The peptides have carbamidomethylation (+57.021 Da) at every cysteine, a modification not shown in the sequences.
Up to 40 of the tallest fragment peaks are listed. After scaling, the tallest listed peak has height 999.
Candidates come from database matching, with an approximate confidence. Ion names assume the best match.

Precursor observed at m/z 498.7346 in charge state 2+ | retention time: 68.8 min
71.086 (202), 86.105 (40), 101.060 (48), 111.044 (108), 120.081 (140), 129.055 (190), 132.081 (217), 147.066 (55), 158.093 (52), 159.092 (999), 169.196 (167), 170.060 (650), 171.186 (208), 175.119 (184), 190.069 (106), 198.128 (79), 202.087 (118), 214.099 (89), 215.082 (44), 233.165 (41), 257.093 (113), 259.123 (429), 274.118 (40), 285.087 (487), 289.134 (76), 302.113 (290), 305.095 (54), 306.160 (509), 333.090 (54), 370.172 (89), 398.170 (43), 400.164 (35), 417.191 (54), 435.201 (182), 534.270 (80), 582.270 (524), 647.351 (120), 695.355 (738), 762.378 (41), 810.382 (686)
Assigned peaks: {"175.119": "y(1) +R", "306.160": "y(2) +M", "435.201": "y(3) +E", "582.270": "y(4) +F", "695.355": "y(5) +L", "810.382": "y(6) +D", "302.113": "b(2) +WD", "158.093": "y(1)-NH3", "289.134": "y(2)-NH3", "417.191": "y(3)-H2O", "274.118": "a(2)", "120.081": "Imm-F", "159.092": "Imm-W"}
Ranked matches: {"WDLFEMR": "99%"}
Mods: none
Formula: C46H65N11O12S
Calculated monoisotopic mass: 995.4535 Da
Share of listed intensity explained: 53%
Protein match: Small ribosomal subunit protein uS10 domain-containing protein (SMACR_05897, A0A8S8ZYX1)
Protein positions: 179-185
Protein's organism: Sordaria macrospora
Peptide ends: one end was not made by the enzyme
Order not fixed by the main ion series: none

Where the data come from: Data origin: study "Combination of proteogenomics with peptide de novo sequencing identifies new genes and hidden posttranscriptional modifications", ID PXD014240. The sample analysed here came from Sordaria macrospora. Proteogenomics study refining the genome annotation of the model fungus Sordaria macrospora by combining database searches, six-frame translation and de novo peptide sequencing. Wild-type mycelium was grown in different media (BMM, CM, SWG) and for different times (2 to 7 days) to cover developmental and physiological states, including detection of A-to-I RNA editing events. Conditions of this sample: strain: R19027 (wild type); genotype: wild type; genome: PRJNA391581; material: mycelium; time: 7 days; medium: BMM liquid medium; method: trypsin digestion, pH 8. Proteins were proteolysed with trypsin.